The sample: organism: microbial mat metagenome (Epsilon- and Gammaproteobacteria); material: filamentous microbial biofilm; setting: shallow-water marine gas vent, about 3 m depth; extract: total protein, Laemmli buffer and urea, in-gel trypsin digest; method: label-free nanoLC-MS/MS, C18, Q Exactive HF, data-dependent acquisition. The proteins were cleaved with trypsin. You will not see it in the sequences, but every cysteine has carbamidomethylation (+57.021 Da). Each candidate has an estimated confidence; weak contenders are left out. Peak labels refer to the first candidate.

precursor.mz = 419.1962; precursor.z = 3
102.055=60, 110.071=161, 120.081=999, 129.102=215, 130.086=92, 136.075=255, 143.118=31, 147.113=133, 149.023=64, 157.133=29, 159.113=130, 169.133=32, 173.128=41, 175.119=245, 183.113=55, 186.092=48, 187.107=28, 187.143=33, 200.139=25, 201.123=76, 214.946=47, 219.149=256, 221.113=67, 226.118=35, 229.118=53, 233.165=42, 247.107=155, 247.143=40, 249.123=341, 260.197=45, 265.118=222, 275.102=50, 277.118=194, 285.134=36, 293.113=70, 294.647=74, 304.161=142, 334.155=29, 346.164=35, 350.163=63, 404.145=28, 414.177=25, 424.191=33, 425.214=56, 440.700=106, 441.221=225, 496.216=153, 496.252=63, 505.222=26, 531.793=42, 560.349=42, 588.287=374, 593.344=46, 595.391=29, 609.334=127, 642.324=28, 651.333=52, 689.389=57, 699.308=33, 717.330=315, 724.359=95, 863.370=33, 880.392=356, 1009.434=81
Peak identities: 175.119 y1 | 304.161 y2 | 441.221 y3 | 221.113 y3²⁺ | 588.287 y4 | 294.647 y4²⁺ | 717.330 y5 | 880.392 y6 | 440.700 y6²⁺ | 1009.434 y7 | 505.222 y7²⁺ | 247.143 b2 | 424.191 y3-NH3 | 350.163 y5-H2O²⁺ | 863.370 y6-NH3 | 496.216 y7-H2O²⁺ | 219.149 a2 | 249.123 int. FE-CO | 265.118 int. EY-CO | 275.102 int. EY-H2O | 277.118 int. FE | 285.134 int. FH | 293.113 int. EY | 414.177 int. EFH | 102.055 immonium E | 110.071 immonium H | 120.081 immonium F | 136.075 immonium Y
Possible sequences:
1) VFEYEFHER | 0.99
Mods: none; Precursor mass error: -0.1 ppm; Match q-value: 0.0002; Observed mass: 1254.567 Da; Order not shown by the fragments: V1-F2